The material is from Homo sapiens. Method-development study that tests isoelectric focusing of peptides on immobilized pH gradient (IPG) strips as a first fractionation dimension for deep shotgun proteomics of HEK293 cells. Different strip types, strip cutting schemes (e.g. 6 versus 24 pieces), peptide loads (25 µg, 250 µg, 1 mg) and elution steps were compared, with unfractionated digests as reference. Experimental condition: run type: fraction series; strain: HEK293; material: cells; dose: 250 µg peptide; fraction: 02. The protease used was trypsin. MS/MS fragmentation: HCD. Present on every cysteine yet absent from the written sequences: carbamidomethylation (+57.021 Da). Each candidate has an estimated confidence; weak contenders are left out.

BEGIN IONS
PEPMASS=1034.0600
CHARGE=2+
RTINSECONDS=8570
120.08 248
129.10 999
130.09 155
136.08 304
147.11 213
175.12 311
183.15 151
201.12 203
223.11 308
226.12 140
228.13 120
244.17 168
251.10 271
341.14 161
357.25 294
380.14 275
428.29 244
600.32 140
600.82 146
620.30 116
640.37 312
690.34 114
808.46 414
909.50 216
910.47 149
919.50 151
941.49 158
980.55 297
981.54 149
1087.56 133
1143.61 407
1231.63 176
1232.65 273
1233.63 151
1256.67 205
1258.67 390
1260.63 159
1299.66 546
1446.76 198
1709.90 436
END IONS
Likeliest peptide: DLKPENLLYATPAPDAPLK isolated at M+1
Conf.: strong
Formula: C95H152N22O29
Matched intensity: 55%
Order not fixed by the main ion series: D1-L2, K3-L7, P12-A13, P14-D15, P17-L18
Annotation: y_1 at 147.11; y_3 at 357.25; y_4 at 428.29; y_6 at 640.37; y_8 at 808.46; y_9 at 909.50; y_10 at 980.55; y_11 at 1143.61; y_12 at 1256.67; y_17^2 at 919.50; b_11 at 1258.67; b_16 at 1709.90; y_1-H2O at 129.10; y_1-NH3 at 130.09; a_2 at 201.12; internal-NL at 228.13; internal-PEN at 341.14; immonium Y at 136.08